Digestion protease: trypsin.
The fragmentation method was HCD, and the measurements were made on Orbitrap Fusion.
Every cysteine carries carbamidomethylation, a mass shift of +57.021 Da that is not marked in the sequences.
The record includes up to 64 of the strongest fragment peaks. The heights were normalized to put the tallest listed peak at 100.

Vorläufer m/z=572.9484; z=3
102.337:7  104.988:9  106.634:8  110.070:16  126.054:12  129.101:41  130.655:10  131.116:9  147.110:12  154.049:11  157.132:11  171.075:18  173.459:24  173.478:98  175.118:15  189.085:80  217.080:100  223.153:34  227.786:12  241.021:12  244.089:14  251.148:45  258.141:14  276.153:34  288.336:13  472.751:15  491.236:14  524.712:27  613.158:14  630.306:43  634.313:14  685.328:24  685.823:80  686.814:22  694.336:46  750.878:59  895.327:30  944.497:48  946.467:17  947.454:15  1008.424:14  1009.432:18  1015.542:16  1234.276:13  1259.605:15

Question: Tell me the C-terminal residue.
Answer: Lysine [K].

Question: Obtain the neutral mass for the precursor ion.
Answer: The neutral mass is 1715.823 Da, from (m/z − 1.00728) × 3.

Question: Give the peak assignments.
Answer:
147.110 → y1+ +K
276.153 → y2+ +E
944.497 → y8+
472.751 → y8++
1015.542 → y9+ +A
1259.605 → y11+ +DE
630.306 → y11++
694.336 → y12++ +Q
750.878 → y13++ +I
217.080 → b2+ +SE
129.101 → y1-H2O+
258.141 → y2-H2O+
685.328 → y12-H2O++
685.823 → y12-NH3++
189.085 → a2+
244.089 → internal QD

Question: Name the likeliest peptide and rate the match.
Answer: SEIQDEAPAKKEDEK
Probability: 99%
Next best: n/a

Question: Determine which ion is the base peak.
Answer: At m/z 217.080: b2+, corresponding to the first 2 residues (SE), charge 1+.